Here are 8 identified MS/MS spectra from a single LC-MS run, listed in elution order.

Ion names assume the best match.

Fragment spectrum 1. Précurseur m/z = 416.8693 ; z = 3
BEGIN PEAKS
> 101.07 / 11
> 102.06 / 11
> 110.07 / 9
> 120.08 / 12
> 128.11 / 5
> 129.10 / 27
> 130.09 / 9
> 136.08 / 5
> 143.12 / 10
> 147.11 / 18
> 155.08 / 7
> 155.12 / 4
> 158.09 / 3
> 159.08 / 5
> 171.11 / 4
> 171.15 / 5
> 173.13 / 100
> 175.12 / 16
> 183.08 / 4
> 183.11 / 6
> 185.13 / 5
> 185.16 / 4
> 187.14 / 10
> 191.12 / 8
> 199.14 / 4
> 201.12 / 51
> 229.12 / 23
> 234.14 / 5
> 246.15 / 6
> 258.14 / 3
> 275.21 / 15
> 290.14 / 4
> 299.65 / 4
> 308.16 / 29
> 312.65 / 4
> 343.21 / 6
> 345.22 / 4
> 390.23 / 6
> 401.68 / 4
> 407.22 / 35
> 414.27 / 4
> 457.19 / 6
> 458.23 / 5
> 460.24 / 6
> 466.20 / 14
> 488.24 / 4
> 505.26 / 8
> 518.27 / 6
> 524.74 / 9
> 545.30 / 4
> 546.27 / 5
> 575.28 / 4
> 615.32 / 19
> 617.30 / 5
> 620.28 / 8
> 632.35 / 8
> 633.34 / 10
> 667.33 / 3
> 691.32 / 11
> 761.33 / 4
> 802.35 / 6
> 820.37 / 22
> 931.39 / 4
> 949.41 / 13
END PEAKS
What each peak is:
147.11 y1
275.21 y2
390.23 y3
505.26 y4
620.28 y5
691.32 y6
820.37 y7
949.41 y8
524.74 y9++
201.12 b2
129.10 y1-H2O
130.09 y1-NH3
802.35 y7-H2O
401.68 y7-H2O++
931.39 y8-H2O
466.20 y8-H2O++
183.11 b2-H2O
173.13 a2
171.15 int VV-CO
199.14 int VV
229.12 int VE
102.06 immonium E
Interpretation: TVVEEADDDKK, secure, 99%
Organism: Homo sapiens

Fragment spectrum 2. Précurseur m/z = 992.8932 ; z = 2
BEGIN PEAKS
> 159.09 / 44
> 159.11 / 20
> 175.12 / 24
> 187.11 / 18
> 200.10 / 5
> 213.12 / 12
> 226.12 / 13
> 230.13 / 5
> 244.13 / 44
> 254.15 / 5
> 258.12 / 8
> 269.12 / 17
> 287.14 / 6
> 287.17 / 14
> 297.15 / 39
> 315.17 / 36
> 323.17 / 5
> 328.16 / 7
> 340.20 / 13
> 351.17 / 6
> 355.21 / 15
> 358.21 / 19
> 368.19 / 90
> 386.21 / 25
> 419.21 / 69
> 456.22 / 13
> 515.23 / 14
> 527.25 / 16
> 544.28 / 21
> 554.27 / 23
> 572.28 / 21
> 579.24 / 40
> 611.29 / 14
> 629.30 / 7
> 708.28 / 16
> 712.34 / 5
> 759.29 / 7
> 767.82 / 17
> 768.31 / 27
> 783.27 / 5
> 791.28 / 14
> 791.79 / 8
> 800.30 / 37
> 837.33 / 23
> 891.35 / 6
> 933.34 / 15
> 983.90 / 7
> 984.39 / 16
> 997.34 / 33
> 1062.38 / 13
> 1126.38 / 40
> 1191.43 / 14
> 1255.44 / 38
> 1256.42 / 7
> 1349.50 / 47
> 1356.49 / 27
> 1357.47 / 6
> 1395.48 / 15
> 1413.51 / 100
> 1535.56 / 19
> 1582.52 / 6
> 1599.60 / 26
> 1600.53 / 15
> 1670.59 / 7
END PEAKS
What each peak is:
175.12 y1
419.21 y3
579.24 y4
708.28 y5
837.33 y6
997.34 y7
1126.38 y8
1255.44 y9
1356.49 y10
1413.51 y11
1599.60 y12
800.30 y12++
187.11 b2
244.13 b3
315.17 b4
386.21 b5
572.28 b6
629.30 b7
355.21 y3-CH4SO
1349.50 y11-CH4SO
1395.48 y11-H2O
791.28 y12-H2O++
791.79 y12-NH3++
891.35 y15-NH3++
226.12 b3-H2O
297.15 b4-H2O
368.19 b5-H2O
554.27 b6-H2O
611.29 b7-H2O
712.34 b8-H2O
159.11 a2
287.17 a4
358.21 a5
544.28 a6
983.90 precursor-H2O++
984.39 precursor-NH3++
200.10 int GAA
230.13 int AW-CO
258.12 int AW
159.09 immonium W
Interpretation: SVGAAWGTEEC[Carbamidomethyl]EEC[Carbamidomethyl]PM[Oxidation]R, secure, 99%
Organism: Homo sapiens

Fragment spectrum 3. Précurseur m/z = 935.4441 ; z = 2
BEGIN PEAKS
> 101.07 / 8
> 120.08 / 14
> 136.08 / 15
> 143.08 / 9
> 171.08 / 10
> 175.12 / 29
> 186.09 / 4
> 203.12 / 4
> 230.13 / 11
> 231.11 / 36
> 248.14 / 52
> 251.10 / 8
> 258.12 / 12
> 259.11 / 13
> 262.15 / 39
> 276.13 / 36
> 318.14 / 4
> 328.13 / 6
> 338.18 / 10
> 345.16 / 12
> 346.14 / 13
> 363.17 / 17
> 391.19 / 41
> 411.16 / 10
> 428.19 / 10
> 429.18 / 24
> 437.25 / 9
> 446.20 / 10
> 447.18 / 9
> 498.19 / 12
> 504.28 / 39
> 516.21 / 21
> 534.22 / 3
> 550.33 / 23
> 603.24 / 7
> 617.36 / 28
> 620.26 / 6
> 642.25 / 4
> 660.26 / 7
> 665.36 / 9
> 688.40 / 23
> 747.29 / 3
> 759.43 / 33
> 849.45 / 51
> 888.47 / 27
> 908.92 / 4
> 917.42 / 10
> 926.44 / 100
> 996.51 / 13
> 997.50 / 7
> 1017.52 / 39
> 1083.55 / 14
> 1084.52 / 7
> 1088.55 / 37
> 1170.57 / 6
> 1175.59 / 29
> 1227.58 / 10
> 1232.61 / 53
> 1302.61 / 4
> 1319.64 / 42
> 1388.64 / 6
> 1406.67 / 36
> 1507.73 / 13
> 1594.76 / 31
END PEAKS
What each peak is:
175.12 y1
262.15 y2
391.19 y3
504.28 y4
617.36 y5
688.40 y6
759.43 y7
888.47 y8
1017.52 y9
1088.55 y10
1175.59 y11
1232.61 y12
1319.64 y13
1406.67 y14
1507.73 y15
1594.76 y16
276.13 b2
363.17 b3
1302.61 y13-NH3
258.12 b2-H2O
259.11 b2-NH3
345.16 b3-H2O
346.14 b3-NH3
446.20 b4-H2O
447.18 b4-NH3
534.22 b5-NH3
620.26 b6-H2O
101.07 a1
248.14 a2
926.44 precursor-H2O++
143.08 int AA
120.08 immonium F
Interpretation: QFSTSSGSAEEAALLESR, secure, 99%
Organism: Homo sapiens

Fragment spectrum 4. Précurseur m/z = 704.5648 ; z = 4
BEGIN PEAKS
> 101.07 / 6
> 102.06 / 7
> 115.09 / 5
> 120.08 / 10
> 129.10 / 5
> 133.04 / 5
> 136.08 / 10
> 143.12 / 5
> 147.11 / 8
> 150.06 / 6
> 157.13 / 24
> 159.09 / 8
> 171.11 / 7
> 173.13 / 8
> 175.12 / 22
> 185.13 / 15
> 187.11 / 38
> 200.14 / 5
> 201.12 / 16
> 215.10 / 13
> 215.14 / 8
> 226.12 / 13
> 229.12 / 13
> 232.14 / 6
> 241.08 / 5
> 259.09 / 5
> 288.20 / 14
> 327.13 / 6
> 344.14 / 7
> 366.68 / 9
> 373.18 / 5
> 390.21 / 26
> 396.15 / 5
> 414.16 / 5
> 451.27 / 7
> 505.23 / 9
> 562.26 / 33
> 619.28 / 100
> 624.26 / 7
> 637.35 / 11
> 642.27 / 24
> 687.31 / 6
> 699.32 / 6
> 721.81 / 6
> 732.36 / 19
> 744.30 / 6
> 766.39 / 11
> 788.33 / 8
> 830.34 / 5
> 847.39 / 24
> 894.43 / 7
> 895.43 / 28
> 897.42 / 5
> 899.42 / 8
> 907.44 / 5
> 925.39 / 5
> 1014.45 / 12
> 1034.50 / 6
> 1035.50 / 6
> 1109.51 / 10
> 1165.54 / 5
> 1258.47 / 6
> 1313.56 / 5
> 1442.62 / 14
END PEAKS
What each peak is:
175.12 y1
232.14 y2
390.21 y4
505.23 y5
562.26 y6
619.28 y7
732.36 y8
366.68 y8++
847.39 y9
185.13 b2
744.30 b7
1014.45 b10
1313.56 b13
1442.62 b14
721.81 b14++
373.18 y4-NH3
157.13 a2
143.12 int LG-CO
171.11 int LG
173.13 int SL-CO
201.12 int SL
229.12 int LD
241.08 int EE-H2O
259.09 int EE
327.13 int PGN[Deamidated]G
344.14 int LDD
414.16 int PGN[Deamidated]GS
102.06 immonium E
Interpretation: ALDDEEAGGRPAMEPGN[Deamidated]GSLDLGGDSAGR, probable, 90%
Organism: Homo sapiens

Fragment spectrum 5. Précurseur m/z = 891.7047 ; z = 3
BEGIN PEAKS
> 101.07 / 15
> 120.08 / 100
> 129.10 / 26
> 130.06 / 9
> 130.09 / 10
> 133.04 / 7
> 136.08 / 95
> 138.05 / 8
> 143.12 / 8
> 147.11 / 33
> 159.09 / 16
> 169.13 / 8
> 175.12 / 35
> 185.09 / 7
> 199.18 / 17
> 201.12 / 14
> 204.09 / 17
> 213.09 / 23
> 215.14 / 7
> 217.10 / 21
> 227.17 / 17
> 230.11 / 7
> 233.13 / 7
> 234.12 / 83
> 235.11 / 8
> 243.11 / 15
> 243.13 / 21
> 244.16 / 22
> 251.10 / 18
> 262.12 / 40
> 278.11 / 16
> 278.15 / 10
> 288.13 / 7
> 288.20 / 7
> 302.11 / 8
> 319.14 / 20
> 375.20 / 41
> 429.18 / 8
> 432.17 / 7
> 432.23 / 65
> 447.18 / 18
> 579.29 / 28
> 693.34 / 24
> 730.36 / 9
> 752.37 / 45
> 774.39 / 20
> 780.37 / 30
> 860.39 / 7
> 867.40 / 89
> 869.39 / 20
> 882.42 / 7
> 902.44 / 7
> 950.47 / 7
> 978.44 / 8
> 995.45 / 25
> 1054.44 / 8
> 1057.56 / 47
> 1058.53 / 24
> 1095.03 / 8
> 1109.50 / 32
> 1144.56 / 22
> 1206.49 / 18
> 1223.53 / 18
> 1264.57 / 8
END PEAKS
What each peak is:
147.11 y1
278.15 y2
375.20 y3
432.23 y4
579.29 y5
693.34 y6
780.37 y7
867.40 y8
995.45 y9
1109.50 y10
1223.53 y11
1206.49 y23++
262.12 b2
319.14 b3
129.10 y1-H2O
130.09 y1-NH3
978.44 y9-NH3
302.11 b3-NH3
234.12 a2
243.11 int NQ
251.10 int SY
278.11 int YN
101.07 immonium Q
120.08 immonium F
136.08 immonium Y
Interpretation: NFGGGGSYNDFGNYNNQSSNFGPMK, secure, 99%

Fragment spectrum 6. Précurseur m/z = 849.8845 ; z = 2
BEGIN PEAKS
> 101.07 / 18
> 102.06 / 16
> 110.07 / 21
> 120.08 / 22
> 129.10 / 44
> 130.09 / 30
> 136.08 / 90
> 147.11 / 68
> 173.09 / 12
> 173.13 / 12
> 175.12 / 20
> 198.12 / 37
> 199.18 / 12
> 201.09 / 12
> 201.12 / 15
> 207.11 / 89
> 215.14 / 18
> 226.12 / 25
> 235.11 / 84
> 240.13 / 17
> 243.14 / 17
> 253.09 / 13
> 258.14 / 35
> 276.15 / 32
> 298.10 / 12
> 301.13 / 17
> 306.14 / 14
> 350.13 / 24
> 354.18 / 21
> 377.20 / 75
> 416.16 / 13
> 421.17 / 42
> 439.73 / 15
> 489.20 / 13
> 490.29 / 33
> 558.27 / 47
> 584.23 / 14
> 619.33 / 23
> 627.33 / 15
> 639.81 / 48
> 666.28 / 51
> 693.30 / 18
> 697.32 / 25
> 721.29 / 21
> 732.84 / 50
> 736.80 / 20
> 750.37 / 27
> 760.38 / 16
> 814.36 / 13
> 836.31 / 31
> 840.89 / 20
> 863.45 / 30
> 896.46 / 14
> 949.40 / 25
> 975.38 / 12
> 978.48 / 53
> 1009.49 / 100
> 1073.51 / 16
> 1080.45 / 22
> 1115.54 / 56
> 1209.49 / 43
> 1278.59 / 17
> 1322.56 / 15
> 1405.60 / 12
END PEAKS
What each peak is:
147.11 y1
276.15 y2
377.20 y3
490.29 y4
619.33 y5
750.37 y6
863.45 y7
978.48 y8
1115.54 y9
558.27 y9++
1278.59 y10
639.81 y10++
697.32 y11++
732.84 y12++
814.36 y13++
235.11 b2
306.14 b3
421.17 b4
584.23 b5
721.29 b6
836.31 b7
949.40 b8
1080.45 b9
1209.49 b10
1322.56 b11
129.10 y1-H2O
130.09 y1-NH3
258.14 y2-H2O
1405.60 b12-H2O
207.11 a2
693.30 a6
840.89 precursor-H2O++
215.14 int IT
253.09 int HD
301.13 int YH
350.13 int YAD
416.16 int DYH
489.20 int DLME
102.06 immonium E
110.07 immonium H
136.08 immonium Y
Interpretation: AYADYHDLMEITEK, secure, 99%
Organism: Homo sapiens

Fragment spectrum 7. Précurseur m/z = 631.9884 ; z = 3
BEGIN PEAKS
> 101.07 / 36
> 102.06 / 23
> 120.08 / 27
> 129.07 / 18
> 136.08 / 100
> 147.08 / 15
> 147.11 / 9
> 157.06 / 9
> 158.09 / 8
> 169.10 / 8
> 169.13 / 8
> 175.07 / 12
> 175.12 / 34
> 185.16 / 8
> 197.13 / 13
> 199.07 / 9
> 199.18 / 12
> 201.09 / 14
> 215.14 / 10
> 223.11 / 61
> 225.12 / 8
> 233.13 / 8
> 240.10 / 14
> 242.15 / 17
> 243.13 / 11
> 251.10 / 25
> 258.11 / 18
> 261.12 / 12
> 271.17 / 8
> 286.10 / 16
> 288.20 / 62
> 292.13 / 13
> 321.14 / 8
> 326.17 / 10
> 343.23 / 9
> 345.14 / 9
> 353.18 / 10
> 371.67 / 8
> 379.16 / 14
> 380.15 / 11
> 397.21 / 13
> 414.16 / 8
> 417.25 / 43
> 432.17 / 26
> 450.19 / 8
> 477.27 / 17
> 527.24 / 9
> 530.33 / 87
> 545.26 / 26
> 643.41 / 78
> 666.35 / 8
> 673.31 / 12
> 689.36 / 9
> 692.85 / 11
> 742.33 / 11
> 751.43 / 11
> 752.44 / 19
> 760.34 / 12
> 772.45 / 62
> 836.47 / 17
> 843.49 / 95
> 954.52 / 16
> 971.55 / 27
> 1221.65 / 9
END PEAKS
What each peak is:
175.12 y1
288.20 y2
417.25 y3
530.33 y4
643.41 y5
772.45 y6
843.49 y7
971.55 y8
1221.65 y10
175.07 b2
432.17 b4
545.26 b5
673.31 b6
760.34 b7
158.09 y1-NH3
271.17 y2-NH3
954.52 y8-NH3
477.27 y8-H2O++
666.35 y11-H2O++
157.06 b2-H2O
286.10 b3-H2O
414.16 b4-H2O
527.24 b5-H2O
742.33 b7-H2O
147.08 a2
201.09 int AE
215.14 int EI-CO
223.11 int SY-CO
225.12 int EI-H2O
240.10 int EQ-H2O
242.15 int QL
243.13 int EI
251.10 int SY
258.11 int EQ
292.13 int YQ
345.14 int SEQ
379.16 int QSY
450.19 int SYQA
101.07 immonium Q
102.06 immonium E
136.08 immonium Y
Interpretation: SSEQLQSYQAEIIELR, secure, 99%

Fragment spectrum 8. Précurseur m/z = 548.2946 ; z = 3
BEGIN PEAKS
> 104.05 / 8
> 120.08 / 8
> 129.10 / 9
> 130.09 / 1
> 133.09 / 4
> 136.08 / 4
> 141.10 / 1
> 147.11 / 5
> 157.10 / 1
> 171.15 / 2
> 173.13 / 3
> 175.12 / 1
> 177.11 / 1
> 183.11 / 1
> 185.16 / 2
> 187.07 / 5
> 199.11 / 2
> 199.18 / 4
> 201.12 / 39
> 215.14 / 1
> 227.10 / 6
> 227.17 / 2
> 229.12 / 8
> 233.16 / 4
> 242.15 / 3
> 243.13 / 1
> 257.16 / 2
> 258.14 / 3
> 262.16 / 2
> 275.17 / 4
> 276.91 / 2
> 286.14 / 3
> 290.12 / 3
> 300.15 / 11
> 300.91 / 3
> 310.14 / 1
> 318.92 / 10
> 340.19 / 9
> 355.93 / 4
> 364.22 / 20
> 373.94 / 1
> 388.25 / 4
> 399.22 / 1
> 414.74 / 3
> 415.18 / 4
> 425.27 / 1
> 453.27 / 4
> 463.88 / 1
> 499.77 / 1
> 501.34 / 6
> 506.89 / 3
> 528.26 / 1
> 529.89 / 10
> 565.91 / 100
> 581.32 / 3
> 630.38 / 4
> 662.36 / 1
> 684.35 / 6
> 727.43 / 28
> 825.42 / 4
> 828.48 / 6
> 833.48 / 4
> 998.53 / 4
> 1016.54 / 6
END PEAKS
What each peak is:
147.11 y1
275.17 y2
388.25 y3
501.34 y4
630.38 y5
727.43 y6
364.22 y6++
828.48 y7
414.74 y7++
1016.54 y9
229.12 b2
286.14 b3
415.18 b4
528.26 b5
684.35 b7
129.10 y1-H2O
130.09 y1-NH3
257.16 y2-H2O
998.53 y9-H2O
499.77 y9-H2O++
201.12 a2
258.14 a3
290.12 int GMT
300.15 int LGE
340.19 int PEI
399.22 int GELV
453.27 int PEII
581.32 int PEIIQ
104.05 immonium M
Interpretation: DLGELVGMTPEIIQK, secure, 99%
Organism: Homo sapiens

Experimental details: The origin of the sample is Homo sapiens. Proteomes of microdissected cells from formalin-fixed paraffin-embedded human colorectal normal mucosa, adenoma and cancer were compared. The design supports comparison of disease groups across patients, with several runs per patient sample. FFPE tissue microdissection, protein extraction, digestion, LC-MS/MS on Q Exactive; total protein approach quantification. Conditions of this sample: material: colorectal tissue, microdissected cells (FFPE); clinical group: cancer. Dissociation method: HCD.